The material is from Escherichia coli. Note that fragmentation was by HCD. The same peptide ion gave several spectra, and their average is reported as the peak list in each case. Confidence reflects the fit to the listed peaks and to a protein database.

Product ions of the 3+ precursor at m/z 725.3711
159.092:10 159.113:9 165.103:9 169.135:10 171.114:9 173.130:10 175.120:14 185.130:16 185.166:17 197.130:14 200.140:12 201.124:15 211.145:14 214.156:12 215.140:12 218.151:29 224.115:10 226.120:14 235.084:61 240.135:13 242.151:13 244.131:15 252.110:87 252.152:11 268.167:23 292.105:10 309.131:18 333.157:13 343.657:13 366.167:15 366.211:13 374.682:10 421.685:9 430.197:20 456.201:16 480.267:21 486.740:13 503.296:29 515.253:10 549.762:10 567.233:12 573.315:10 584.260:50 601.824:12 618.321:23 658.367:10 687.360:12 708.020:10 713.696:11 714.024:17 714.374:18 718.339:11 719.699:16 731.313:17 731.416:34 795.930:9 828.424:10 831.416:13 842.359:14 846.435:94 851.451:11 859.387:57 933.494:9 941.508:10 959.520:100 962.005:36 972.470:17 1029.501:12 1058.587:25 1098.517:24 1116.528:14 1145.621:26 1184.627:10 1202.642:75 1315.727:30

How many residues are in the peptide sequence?
Its length is 19 residues.

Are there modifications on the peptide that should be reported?
Negative.

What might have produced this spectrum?
NHGFQFQLGSVIDIDREAK (almost certain)

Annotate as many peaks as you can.
959.520 [y8], 846.435 [y7], 252.110 [b2], 1202.642 [y11], 235.084 [b2-NH3], 859.387 [b7], 584.260 [b5], 962.005 [y17^2], 1315.727 [y12], 503.296 [y4], 218.151 [y2], 1145.621 [y10], 1058.587 [y9], 1098.517 [b10-H2O], 618.321 [y5], 480.267 [y8^2], 430.197 [b7^2], 309.131 [b3], 714.374 [y6-NH3], 972.470 [b8], 719.699 [parent-NH3^3], 456.201 [b4], 244.131 [GSV internal], 201.124 [y2-NH3], 366.167 [b6^2], 1116.528 [b10], 226.120 [GSV-H2O internal], 842.359 [b7-NH3], 333.157 [GFQ internal], 366.211 [y6^2], 242.151 [QL internal], 486.740 [b8^2], 214.156 [QL-CO internal], 601.824 [y11^2], 200.140 [y2-H2O], 687.360 [y18^3], 1029.501 [b9], 567.233 [b5-NH3], 252.152 [y4^2], 851.451 [y15-NH3^2], 828.424 [y7-H2O], 573.315 [y10^2], 1184.627 [y11-H2O], 224.115 [a2], 941.508 [y8-H2O], 549.762 [b10-H2O^2], 292.105 [b3-NH3], 515.253 [b9^2], 658.367 [y12^2], 421.685 [b7-NH3^2], 795.930 [y14^2], 171.114 [LG internal], 933.494 [y16^2]